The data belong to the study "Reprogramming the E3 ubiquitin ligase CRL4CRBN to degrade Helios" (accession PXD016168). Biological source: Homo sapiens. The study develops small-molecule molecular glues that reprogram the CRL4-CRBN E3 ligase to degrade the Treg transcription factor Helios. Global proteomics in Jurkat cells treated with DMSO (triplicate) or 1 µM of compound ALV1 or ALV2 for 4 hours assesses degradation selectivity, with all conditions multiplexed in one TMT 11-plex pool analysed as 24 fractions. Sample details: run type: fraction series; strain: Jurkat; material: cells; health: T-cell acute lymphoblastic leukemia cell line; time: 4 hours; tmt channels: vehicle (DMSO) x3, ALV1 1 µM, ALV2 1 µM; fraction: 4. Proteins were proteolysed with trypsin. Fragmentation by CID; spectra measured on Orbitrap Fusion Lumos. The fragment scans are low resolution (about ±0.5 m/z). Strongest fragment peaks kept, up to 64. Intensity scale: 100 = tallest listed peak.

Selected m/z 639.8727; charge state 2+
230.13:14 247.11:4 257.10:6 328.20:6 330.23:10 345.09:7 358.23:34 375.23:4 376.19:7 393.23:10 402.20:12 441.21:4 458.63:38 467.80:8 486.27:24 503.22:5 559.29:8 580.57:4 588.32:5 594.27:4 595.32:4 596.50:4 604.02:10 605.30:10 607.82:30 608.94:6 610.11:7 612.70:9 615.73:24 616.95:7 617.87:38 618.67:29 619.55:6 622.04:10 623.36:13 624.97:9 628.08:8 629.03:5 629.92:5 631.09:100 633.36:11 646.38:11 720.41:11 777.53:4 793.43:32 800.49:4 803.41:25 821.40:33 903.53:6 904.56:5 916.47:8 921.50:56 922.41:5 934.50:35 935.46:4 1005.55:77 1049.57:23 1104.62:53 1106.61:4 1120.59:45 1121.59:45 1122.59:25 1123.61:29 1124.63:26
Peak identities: parent-H2O++ 631.09, b7+ 1005.55, y8+ 921.50, b8+ 1104.62, b6+ 934.50, b1+ 358.23, b5+ 821.40, y7+ 793.43, b5-H2O+ 803.41, b2+ 486.27, y4++ 230.13, b3+ 633.36, y6+ 646.38, b4+ 720.41, a1+ 330.23, a3+ 605.30, b6-H2O+ 916.47, y5+ 559.29, y3+ 345.09, y2-NH3+ 257.10, y8-H2O+ 903.53, y3-NH3+ 328.20, y8+ M+1 922.41, y4-NH3+ 441.21, b6+ M+1 935.46
Shortlist:
* [TMT6plex]-QQFSTLAVR	almost certain
Mods: a TMT 6/10/11-plex tag on the N-terminus | Theoretical neutral mass: 1277.7295 Da | Backbone bonds with an ion: 8 of 8 | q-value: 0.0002 | Neutral mass: 1277.731 Da | Order taken from the database: none